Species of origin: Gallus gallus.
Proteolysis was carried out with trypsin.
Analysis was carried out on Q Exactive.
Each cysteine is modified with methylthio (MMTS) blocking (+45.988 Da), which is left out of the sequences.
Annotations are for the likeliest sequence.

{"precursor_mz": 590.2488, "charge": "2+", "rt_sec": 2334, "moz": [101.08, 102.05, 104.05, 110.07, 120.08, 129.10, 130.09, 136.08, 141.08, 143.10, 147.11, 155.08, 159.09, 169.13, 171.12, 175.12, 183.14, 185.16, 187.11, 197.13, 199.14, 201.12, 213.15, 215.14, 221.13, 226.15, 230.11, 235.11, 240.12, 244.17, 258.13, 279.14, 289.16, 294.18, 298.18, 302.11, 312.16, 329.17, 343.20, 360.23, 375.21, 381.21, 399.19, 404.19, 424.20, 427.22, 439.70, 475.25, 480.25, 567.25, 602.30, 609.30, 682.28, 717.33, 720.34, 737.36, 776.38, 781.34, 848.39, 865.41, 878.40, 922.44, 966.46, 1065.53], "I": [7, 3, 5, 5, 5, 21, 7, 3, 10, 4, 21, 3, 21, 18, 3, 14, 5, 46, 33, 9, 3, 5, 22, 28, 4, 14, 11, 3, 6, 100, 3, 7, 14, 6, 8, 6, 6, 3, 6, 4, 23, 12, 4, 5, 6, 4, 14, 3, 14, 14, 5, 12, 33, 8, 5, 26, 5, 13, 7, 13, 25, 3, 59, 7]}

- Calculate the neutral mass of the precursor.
  With 1.00728 as the proton mass, (m/z − 1.00728) × 2 = 1178.483 Da.

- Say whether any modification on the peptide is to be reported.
  The answer is no.

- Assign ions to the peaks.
  y6 = 682.28 | y8 = 878.40 | y1 = 175.12 | y3 = 289.16 | y5 = 567.25 | y8(2+) = 439.70 | y7 = 781.34 | y4 = 404.19 | Imm-Y = 136.08

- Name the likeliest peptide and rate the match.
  {"GEDPVDYDGGR": 0.99}